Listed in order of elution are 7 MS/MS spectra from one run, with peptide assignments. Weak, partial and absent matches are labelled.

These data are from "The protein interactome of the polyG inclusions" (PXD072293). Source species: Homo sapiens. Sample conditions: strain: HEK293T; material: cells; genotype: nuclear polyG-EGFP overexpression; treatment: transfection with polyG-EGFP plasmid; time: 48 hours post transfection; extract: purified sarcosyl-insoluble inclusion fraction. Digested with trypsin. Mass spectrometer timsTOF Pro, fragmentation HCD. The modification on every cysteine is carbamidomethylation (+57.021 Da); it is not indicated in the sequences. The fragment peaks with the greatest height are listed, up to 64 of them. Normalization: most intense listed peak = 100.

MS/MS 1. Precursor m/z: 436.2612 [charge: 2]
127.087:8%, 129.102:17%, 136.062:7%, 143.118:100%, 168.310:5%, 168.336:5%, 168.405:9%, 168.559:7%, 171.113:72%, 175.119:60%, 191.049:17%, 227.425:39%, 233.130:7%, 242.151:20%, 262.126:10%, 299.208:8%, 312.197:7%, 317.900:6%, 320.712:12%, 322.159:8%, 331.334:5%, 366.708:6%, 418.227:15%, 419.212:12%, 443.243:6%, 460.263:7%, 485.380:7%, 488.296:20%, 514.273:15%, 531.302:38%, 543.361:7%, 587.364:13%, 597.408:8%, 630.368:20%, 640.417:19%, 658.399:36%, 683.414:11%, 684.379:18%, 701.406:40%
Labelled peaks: 175.119 y1 +R | 460.263 y3 +K(carb)N | 531.302 y4 +A | 630.368 y5 +V | 701.406 y6 +A | 171.113 b2 +AV | 242.151 b3 +A | 514.273 y4-NH3 | 684.379 y6-NH3 | 143.118 a2
Possible sequences: {"AVAVAK(carb)NR": 0.90}
Precursor error: +4.9 ppm | Backbone bonds with an ion: 5 of 7 | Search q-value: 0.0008 | Protein: Cytoplasmic 60S subunit biogenesis factor ZNF622 (ZNF622, Q969S3) | Position in protein: 409-416 | Organism: Homo sapiens

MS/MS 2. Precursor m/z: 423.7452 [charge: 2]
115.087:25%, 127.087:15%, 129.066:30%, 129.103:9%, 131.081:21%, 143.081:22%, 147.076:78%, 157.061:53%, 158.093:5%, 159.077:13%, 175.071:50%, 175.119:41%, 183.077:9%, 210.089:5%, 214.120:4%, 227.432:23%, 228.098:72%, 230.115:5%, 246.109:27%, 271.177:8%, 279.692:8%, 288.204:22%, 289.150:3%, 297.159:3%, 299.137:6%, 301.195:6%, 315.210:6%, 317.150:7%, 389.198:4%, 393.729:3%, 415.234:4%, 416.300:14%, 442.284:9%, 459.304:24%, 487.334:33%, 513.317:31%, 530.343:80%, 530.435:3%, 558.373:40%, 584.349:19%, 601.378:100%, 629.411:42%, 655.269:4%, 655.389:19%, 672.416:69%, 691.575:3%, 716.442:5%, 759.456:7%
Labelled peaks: 175.119 y1 +R | 288.204 y2 +L | 459.304 y3 +K(carb) | 530.343 y4 +A | 601.378 y5 +A | 301.195 y5^2+ | 672.416 y6 +A | 759.456 y7 +S | 175.071 b2 +SS | 246.109 b3 +A | 317.150 b4 +A | 158.093 y1-NH3 | 271.177 y2-NH3 | 442.284 y3-NH3 | 513.317 y4-NH3 | 584.349 y5-NH3 | 655.389 y6-NH3 | 157.061 b2-H2O | 228.098 b3-H2O | 299.137 b4-H2O | 147.076 a2 | 289.150 a4 | 415.234 precursor-NH3^2+ | 115.087 internal-AA-CO | 131.081 internal-SA-CO | 143.081 internal-AA | 159.077 internal-SA | 214.120 internal-AAA | 230.115 internal-SAA
Possible sequences: {"SSAAAK(carb)LR": 0.90}
Precursor error: +4.6 ppm | Backbone bonds with an ion: 7 of 7 | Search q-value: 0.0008 | Protein: Centromere protein V (CENPV, Q7Z7K6) | Position in protein: 6-13 | Organism: Homo sapiens

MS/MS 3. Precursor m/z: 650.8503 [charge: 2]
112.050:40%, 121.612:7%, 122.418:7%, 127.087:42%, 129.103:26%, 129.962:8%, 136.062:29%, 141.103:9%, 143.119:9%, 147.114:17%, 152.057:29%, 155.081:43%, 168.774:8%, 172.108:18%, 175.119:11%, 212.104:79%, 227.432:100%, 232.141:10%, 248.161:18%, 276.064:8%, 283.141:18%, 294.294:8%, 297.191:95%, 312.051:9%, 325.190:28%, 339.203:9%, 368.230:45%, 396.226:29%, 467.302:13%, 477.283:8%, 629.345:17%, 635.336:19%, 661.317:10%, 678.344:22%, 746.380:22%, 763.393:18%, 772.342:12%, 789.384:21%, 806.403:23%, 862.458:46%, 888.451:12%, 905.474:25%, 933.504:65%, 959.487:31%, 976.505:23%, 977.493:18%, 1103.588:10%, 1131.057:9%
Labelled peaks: 147.114 y1 +K | 248.161 y2 +T | 678.344 y6 | 806.403 y7 +Q | 905.474 y8 +V | 976.505 y9 +A | 155.081 b2 +GP | 212.104 b3 +G | 325.190 b4 +L | 396.226 b5 +A | 129.103 y1-H2O | 661.317 y6-NH3 | 789.384 y7-NH3 | 888.451 y8-NH3 | 959.487 y9-NH3 | 477.283 b6-H2O | 127.087 a2 | 297.191 a4 | 368.230 a5 | 339.203 internal-PGLA
Possible sequences: {"GPGLAVQSGDK(carb)TK": 0.85}
Precursor error: +6.0 ppm | Backbone bonds with an ion: 8 of 12 | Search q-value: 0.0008 | Protein: RNA-binding protein 14 (RBM14, Q96PK6) | Position in protein: 154-166 | Organism: Homo sapiens

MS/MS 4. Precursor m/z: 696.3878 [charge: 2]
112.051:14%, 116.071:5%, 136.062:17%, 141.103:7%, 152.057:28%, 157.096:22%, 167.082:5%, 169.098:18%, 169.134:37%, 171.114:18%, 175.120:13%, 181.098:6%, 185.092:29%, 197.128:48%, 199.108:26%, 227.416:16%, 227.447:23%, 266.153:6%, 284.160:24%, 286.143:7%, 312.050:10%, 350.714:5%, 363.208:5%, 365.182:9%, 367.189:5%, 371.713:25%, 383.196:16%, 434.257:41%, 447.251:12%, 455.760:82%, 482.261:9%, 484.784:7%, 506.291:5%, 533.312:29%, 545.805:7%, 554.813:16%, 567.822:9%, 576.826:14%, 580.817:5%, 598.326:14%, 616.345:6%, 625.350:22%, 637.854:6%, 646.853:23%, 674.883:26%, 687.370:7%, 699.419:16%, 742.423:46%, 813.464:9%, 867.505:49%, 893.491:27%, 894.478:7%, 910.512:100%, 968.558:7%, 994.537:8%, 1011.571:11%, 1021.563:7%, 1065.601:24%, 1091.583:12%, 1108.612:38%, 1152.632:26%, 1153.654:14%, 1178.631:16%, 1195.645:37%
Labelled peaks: 175.120 y1 +R | 742.423 y6 | 371.713 y6^2+ | 813.464 y7 +A | 910.512 y8 +P | 455.760 y8^2+ | 1011.571 y9 +T | 1108.612 y10 +P | 554.813 y10^2+ | 1195.645 y11 +S | 598.326 y11^2+ | 646.853 y12^2+ +P | 197.128 b2 +VP | 284.160 b3 +S | 482.261 b5 +PT | 893.491 y8-NH3 | 447.251 y8-NH3^2+ | 994.537 y9-NH3 | 1091.583 y10-NH3 | 545.805 y10-H2O^2+ | 1178.631 y11-NH3 | 637.854 y12-H2O^2+ | 266.153 b3-H2O | 363.208 b4-H2O | 169.134 a2 | 141.103 internal-PA-CO | 157.096 internal-PS-CO | 167.082 internal-PS-H2O | 169.098 internal-PA | 171.114 internal-AV | 181.098 internal-PT-H2O | 185.092 internal-PS | 199.108 internal-PT | 383.196 internal-PSPT
Possible sequences: {"VPSPTPAPK(carb)EAVR": 0.85}
Precursor error: +3.0 ppm | Backbone bonds with an ion: 8 of 12 | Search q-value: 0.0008 | Protein: Serine/arginine repetitive matrix protein 2 (SRRM2, Q9UQ35) | Position in protein: 2579-2591 | Organism: Homo sapiens

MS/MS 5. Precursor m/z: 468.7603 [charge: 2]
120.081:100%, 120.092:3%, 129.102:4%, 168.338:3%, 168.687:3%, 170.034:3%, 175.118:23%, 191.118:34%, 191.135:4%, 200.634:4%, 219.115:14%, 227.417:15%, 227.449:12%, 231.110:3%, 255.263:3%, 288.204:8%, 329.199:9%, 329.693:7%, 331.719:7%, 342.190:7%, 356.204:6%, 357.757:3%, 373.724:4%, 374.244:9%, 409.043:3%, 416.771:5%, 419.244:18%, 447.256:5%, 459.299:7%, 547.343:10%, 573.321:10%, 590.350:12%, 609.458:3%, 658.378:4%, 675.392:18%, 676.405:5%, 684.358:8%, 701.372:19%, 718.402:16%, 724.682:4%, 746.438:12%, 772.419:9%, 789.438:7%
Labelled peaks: 175.118 y1 +R | 288.204 y2 +L | 419.244 y3 +M | 590.350 y4 +K(carb) | 718.402 y5 +Q | 789.438 y6 +A | 219.115 b2 +FA | 573.321 y4-NH3 | 701.372 y5-NH3 | 772.419 y6-NH3 | 191.118 a2 | 120.081 imm F
Possible sequences: {"FAQK(carb)MLR": 0.90}
Precursor error: +5.3 ppm | Backbone bonds with an ion: 6 of 6 | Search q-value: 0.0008 | Protein: Large ribosomal subunit protein uL30 (RPL7, P18124) | Position in protein: 37-43 | Organism: Homo sapiens

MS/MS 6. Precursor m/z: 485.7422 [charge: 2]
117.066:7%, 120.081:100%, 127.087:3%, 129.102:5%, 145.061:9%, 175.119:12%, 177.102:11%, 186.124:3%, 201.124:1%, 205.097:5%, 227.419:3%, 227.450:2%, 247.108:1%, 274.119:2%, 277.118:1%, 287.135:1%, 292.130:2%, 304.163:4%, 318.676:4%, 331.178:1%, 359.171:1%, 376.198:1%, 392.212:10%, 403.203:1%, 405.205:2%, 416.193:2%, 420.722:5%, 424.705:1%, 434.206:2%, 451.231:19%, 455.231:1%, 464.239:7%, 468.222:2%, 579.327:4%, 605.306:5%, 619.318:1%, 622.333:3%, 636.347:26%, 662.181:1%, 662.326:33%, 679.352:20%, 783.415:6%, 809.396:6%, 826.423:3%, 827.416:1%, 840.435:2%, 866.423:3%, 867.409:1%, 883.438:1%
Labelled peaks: 175.119 y1 +R | 304.163 y2 +E | 451.231 y3 +F | 622.333 y4 +K(carb) | 679.352 y5 +G | 826.423 y6 +F | 883.438 y7 +G | 145.061 b2 +SG | 292.130 b3 +F | 287.135 y2-NH3 | 434.206 y3-NH3 | 605.306 y4-NH3 | 662.326 y5-NH3 | 331.178 y5-H2O^2+ | 809.396 y6-NH3 | 405.205 y6-NH3^2+ | 866.423 y7-NH3 | 274.119 b3-H2O | 117.066 a2 | 177.102 internal-GF-CO | 205.097 internal-GF | 277.118 internal-FE | 376.198 internal-FGK(carb) | 120.081 imm F
Possible sequences: {"SGFGK(carb)FER": 0.75, "(carb)-SGFGKFER": 0.15}
Protein: ATP-dependent RNA helicase DDX3X (DDX3X, O00571) | Position in protein: 114-121 | Organism: Homo sapiens

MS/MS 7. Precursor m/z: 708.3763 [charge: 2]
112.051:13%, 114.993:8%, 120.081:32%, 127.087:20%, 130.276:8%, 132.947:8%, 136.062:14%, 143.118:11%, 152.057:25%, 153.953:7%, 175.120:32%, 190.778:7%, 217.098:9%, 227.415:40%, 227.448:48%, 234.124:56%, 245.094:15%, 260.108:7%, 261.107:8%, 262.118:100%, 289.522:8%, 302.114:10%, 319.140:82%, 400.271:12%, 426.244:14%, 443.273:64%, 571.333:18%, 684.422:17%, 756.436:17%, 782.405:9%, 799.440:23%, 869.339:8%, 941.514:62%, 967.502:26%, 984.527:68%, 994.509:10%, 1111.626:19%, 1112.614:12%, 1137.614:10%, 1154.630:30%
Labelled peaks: 175.120 y1 +R | 443.273 y3 +PK(carb) | 571.333 y4 +Q | 684.422 y5 +I | 799.440 y6 +D | 984.527 y8 +GQ | 1154.630 y10 +GI | 262.118 b2 +NF | 319.140 b3 +G | 426.244 y3-NH3 | 967.502 y8-NH3 | 1137.614 y10-NH3 | 245.094 b2-NH3 | 302.114 b3-NH3 | 234.124 a2 | 120.081 imm F
Possible sequences: {"NFGIGQDIQPK(carb)R": 0.90}
Precursor error: +4.5 ppm | Backbone bonds with an ion: 8 of 11 | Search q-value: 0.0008 | Protein: Large ribosomal subunit protein eL8 (RPL7A, P62424) | Position in protein: 38-49 | Organism: Homo sapiens